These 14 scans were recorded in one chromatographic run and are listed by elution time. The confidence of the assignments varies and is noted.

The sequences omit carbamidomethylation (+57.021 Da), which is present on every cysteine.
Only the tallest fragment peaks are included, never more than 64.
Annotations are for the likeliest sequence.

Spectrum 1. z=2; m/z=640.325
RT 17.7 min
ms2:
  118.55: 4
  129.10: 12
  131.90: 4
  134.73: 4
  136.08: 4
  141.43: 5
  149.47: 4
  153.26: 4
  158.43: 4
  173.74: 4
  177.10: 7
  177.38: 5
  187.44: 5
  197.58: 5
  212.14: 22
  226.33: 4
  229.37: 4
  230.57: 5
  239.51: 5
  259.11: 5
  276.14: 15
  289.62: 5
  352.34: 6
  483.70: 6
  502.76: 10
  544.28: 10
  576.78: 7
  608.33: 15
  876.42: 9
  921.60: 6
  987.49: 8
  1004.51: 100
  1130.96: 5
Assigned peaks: 1004.51 (y8); 502.76 (y8^2); 276.14 (b2 +KM[Oxidation]); 129.10 (y1-18); 987.49 (y8-17); 212.14 (b2-64); 259.11 (b2-17); 608.33 (prec-64^2); 136.08 (imm Y)
Proposed sequence: KM[Oxidation]PNTERPYK 0.60

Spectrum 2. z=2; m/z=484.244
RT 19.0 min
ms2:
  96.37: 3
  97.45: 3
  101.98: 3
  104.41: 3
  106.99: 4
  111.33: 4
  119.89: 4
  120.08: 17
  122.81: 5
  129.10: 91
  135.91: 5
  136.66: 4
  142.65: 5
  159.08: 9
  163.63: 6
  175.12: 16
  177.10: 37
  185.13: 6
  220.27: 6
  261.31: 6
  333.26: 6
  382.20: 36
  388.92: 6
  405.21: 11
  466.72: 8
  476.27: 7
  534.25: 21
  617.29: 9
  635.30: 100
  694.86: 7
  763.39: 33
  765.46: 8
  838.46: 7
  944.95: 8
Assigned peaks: 175.12 (y1 +R); 405.21 (y3 +TE); 534.25 (y4 +E); 635.30 (y5 +T); 763.39 (y6 +K); 382.20 (y6^2); 617.29 (y5-18); 177.10 (a2); 120.08 (imm F)
Proposed sequence: GFKTETER 0.95
Calculated mass: 966.4771 Da
Species: Flavobacterium johnsoniae
Residues the ladder does not order: G1-F2, T6-E7

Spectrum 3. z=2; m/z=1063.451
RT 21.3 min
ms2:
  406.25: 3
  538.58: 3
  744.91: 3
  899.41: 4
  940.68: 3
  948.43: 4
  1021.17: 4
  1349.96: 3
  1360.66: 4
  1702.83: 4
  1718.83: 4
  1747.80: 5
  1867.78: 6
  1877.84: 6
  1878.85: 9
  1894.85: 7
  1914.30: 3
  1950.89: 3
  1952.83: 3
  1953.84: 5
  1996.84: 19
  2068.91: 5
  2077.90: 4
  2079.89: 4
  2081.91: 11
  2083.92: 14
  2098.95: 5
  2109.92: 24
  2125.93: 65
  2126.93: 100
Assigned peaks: no assignments
Proposed sequence: not identified

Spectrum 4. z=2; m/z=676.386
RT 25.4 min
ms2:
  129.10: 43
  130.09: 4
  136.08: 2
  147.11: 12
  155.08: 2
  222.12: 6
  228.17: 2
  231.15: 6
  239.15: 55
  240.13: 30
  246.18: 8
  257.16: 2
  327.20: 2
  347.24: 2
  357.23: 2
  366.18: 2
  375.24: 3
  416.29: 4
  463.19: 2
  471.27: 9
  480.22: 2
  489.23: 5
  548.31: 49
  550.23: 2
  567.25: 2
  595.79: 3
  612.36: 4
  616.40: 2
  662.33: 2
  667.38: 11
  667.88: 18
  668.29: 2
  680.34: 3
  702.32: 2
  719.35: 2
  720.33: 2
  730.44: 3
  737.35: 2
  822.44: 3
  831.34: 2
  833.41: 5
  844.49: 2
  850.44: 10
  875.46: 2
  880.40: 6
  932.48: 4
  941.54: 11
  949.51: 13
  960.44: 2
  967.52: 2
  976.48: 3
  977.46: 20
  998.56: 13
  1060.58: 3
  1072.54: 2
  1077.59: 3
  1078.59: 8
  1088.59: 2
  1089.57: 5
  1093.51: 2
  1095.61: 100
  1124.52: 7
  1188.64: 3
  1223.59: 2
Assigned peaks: 147.11 (y1 +K); 246.18 (y2 +V); 416.29 (y4 +GL); 616.40 (y6 +SL); 730.44 (y7 +N); 844.49 (y8 +N); 941.54 (y9 +P); 471.27 (y9^2); 998.56 (y10 +G); 1095.61 (y11 +P); 548.31 (y11^2); 612.36 (y12^2 +K); 257.16 (b2 +QK); 129.10 (y1-18); 130.09 (y1-17); 1078.59 (y11-17); 239.15 (b2-18); 240.13 (b2-17); 719.35 (b7-17); 976.48 (b10-17); 1088.59 (b11-18); 1089.57 (b11-17); 1188.64 (b12-17); 667.38 (prec-18^2); 667.88 (prec-17^2); 155.08 (int(PG)); 366.18 (int(PGPN)); 480.22 (int(PGPNN)); 567.25 (int(PGPNNS))
Proposed sequence: QKPGPNNSLGLVK 0.99
Calculated mass: 1350.7619 Da
Species: Flavobacterium johnsoniae
Residues the ladder does not order: S8-L9, G10-L11
Likely also present: KVFPPTEENYK, 2+, precursor 676.35. Ions: 228.17 (b2); 375.24 (b3); 880.40 (y7); 977.46 (y8); 1124.52 (y9); 1223.59 (y10)

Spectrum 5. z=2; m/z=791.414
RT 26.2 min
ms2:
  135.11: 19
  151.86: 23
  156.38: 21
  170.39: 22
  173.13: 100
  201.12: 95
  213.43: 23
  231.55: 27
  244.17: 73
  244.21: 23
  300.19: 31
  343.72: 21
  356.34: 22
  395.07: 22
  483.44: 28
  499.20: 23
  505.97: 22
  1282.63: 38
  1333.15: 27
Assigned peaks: 244.17 (y2 +PK); 1282.63 (y10); 201.12 (b2 +SL); 300.19 (b3 +V); 173.13 (a2)
Proposed sequence: SLVNEDNFYKKPK 0.65

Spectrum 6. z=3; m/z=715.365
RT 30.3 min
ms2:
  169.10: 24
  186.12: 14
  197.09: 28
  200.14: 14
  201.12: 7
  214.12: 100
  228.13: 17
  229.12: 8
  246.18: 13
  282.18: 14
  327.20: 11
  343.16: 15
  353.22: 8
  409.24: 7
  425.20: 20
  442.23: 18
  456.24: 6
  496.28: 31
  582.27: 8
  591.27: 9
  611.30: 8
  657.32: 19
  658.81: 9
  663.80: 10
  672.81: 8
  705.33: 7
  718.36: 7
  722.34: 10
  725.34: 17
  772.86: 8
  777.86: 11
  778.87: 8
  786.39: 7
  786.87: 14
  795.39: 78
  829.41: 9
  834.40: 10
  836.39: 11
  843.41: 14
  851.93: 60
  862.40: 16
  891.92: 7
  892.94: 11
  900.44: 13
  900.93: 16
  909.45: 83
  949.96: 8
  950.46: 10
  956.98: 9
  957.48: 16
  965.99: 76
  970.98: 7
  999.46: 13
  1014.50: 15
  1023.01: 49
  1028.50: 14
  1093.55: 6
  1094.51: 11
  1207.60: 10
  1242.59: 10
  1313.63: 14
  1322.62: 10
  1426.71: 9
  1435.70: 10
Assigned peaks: 246.18 (y2 +VK); 409.24 (y3 +Y); 496.28 (y4 +S); 611.30 (y5 +D); 725.34 (y6 +N); 862.40 (y7 +H); 999.46 (y8 +H); 1242.59 (y10 +SR); 1313.63 (y11 +A); 657.32 (y11^2); 1426.71 (y12 +L); 795.39 (y13^2 +Y); 851.93 (y14^2 +I); 909.45 (y15^2 +D); 965.99 (y16^2 +L); 1023.01 (y17^2 +N); 214.12 (b2 +VN); 327.20 (b3 +L); 442.23 (b4 +D); 949.96 (b16^2); 786.39 (y13-18^2); 786.87 (y13-17^2); 843.41 (y14-17^2); 900.44 (y15-18^2); 900.93 (y15-17^2); 956.98 (y16-18^2); 957.48 (y16-17^2); 1014.50 (y17-17^2); 197.09 (b2-17); 425.20 (b4-17); 186.12 (a2); 200.14 (int(NL-28)); 201.12 (int(LD-28)); 228.13 (int(NL)); 229.12 (int(LD)); 343.16 (int(NLD)); 456.24 (int(NLDI)); 950.46 (b16^2 M+1)
Proposed sequence: VNLDIYLASRHHNDSYVK 0.99
Calculated mass: 2143.0811 Da
Species: Flavobacterium johnsoniae
Residues the ladder does not order: S9-R10, V17-K18

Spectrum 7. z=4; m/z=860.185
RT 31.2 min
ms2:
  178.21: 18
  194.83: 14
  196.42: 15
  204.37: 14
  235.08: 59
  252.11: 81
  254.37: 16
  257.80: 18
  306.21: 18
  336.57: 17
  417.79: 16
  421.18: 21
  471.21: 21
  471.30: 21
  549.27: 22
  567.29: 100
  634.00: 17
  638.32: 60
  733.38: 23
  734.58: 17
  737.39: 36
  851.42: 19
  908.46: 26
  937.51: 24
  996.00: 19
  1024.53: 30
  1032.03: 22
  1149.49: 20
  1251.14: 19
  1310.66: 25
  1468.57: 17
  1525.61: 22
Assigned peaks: 567.29 (y5); 638.32 (y6 +A); 737.39 (y7 +V); 937.51 (y9 +SL); 1024.53 (y10 +S); 1310.66 (y14); 252.11 (b2 +NH); 549.27 (b14^3); 908.46 (b16^2 +AV); 235.08 (b2-17); 421.18 (int(PGHE))
Proposed sequence: NHPDNKLPHNIDLHAVTGPGGGATSSLVAPGHEK 0.90
Calculated mass: 3436.7236 Da
Species: Flavobacterium johnsoniae
Residues the ladder does not order: N1-H2, P3-H14, A15-V16, T17-G20, G21-T24, S26-L27, P30-K34

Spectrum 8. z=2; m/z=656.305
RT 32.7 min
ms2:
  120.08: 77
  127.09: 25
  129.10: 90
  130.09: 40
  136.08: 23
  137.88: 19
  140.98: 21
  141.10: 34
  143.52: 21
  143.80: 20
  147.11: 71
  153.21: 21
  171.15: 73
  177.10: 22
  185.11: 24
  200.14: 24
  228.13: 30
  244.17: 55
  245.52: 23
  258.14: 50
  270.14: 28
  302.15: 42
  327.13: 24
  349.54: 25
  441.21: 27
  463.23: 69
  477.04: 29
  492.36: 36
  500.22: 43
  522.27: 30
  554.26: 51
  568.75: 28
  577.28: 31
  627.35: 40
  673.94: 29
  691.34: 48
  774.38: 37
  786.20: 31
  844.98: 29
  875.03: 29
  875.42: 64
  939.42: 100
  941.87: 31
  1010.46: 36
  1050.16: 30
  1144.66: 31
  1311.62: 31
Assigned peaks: 147.11 (y1 +K); 463.23 (y4 +GMQ); 691.34 (y6 +LD); 939.42 (y8 +TM[Oxidation]); 1010.46 (y9 +A); 554.26 (y10^2 +P); 302.15 (b3 +FGP); 129.10 (y1-18); 130.09 (y1-17); 258.14 (y2-17); 774.38 (y7-64); 875.42 (y8-64); 177.10 (a2); 270.14 (int(PAT)); 120.08 (imm F)
Proposed sequence: FGPATM[Oxidation]LDGMQK 0.99
Calculated mass: 1310.5999 Da
Species: Flavobacterium johnsoniae
Residues the ladder does not order: F1-G2, T5-M6, L7-D8, G9-Q11

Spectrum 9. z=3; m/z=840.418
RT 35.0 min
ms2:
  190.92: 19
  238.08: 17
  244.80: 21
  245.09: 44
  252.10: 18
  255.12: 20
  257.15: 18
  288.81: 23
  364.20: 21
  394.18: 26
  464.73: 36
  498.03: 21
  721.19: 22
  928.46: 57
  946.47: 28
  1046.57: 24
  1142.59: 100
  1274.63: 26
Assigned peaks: no assignments
Proposed sequence: not identified

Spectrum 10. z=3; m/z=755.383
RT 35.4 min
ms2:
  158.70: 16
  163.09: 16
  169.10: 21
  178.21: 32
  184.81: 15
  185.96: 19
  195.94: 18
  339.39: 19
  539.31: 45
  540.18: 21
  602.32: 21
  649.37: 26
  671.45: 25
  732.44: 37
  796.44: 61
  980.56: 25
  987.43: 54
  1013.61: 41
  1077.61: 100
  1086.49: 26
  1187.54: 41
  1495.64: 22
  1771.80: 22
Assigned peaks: 649.37 (y5); 796.44 (y6 +F); 980.56 (y8 +AL); 1077.61 (y9 +P); 539.31 (y9^2); 987.43 (b9); 1086.49 (b10 +V); 1187.54 (b11 +T); 732.44 (y6-64); 1013.61 (y9-64); 169.10 (int(PA))
Proposed sequence: YKGDGM[Oxidation]YVGVTPALFINM[Oxidation]KK 0.90
Calculated mass: 2263.1381 Da
Species: Flavobacterium johnsoniae
Residues the ladder does not order: Y1-G9, A13-L14, I16-K20

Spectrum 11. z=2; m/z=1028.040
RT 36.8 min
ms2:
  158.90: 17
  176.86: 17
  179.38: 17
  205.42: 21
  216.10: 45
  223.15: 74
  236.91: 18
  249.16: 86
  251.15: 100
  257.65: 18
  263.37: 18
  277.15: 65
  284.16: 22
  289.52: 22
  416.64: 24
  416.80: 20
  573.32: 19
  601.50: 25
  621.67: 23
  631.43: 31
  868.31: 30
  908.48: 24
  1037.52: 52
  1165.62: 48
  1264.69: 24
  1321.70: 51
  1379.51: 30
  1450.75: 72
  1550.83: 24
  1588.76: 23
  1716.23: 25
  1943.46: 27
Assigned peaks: 908.48 (y8); 1037.52 (y9 +E); 1165.62 (y10 +K); 1264.69 (y11 +V); 1321.70 (y12 +G); 1450.75 (y13 +E); 277.15 (b2 +YI); 249.16 (a2)
Proposed sequence: YITNIEGVKEYSLNNGLK 0.90
Calculated mass: 2054.0684 Da
Species: Flavobacterium johnsoniae
Residues the ladder does not order: Y1-I2, T3-I5, Y11-K18

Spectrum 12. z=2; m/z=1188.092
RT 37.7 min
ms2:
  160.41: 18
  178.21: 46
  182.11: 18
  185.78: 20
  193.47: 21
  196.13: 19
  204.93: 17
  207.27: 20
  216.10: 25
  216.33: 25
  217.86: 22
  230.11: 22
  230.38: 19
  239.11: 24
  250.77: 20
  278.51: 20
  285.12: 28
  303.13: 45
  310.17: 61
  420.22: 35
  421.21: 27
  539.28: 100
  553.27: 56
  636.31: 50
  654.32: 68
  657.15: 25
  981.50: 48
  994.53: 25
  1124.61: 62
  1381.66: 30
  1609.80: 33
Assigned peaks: 310.17 (y2 +YK); 539.28 (y4 +TQ); 981.50 (y8); 1381.66 (y12); 216.10 (b2 +TN); 303.13 (b3 +S); 553.27 (b5 +IH); 654.32 (b6 +T); 994.53 (b9 +INL); 420.22 (y3-18); 421.21 (y3-17); 285.12 (b3-18); 636.31 (b6-18); 230.11 (int(TQ)); 239.11 (int(HT))
Proposed sequence: TNSIHTINLADVDNNTITQYK 0.90
Calculated mass: 2374.1765 Da
Species: Flavobacterium johnsoniae
Residues the ladder does not order: T1-N2, I4-H5, I7-L9, A10-D13, N14-I17, T18-Q19, Y20-K21

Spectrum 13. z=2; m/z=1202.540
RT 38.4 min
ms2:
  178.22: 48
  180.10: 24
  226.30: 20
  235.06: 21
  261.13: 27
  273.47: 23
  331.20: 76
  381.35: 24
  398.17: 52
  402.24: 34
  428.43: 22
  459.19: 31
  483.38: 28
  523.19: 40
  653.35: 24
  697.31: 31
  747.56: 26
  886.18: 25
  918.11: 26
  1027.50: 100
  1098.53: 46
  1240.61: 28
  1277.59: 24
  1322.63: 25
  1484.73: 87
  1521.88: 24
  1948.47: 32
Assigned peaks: 331.20 (y3 +PSK); 402.24 (y4 +A); 1027.50 (y10); 1098.53 (y11 +A); 1240.61 (y13 +AA); 1484.73 (y15 +PF); 261.13 (b2 +LM[Oxidation]); 523.19 (b4 +M[Oxidation]D); 459.19 (b4-64); 398.17 (int(DPNA))
Proposed sequence: LM[Oxidation]M[Oxidation]DPNADPFAAAPVDENAAPSK 0.90
Calculated mass: 2403.0723 Da
Species: Flavobacterium johnsoniae
Residues the ladder does not order: L1-M2, M3-D4, P5-D8, P9-F10, P14-A19, P21-K23

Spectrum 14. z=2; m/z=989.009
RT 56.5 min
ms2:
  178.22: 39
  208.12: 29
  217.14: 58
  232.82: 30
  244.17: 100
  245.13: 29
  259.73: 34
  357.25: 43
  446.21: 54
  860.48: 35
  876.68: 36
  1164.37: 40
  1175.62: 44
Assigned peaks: 244.17 (y2 +PK); 357.25 (y3 +L); 860.48 (y7); 245.13 (b2 +MI); 446.21 (b4 +NS); 217.14 (a2)
Proposed sequence: MINSMLLANEFINELPK 0.90
Calculated mass: 1976.0111 Da
Species: Flavobacterium johnsoniae
Residues the ladder does not order: M1-I2, N3-S4, M5-E10, F11-E14, P16-K17

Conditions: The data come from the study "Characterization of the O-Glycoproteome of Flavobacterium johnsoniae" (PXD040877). The sample is from Flavobacterium johnsoniae UW101. Sample details: strain: UW101; extract: SDS-PAGE gel bands, trypsin digest. Peptides were produced with trypsin as the protease. Recorded on Orbitrap Fusion Lumos.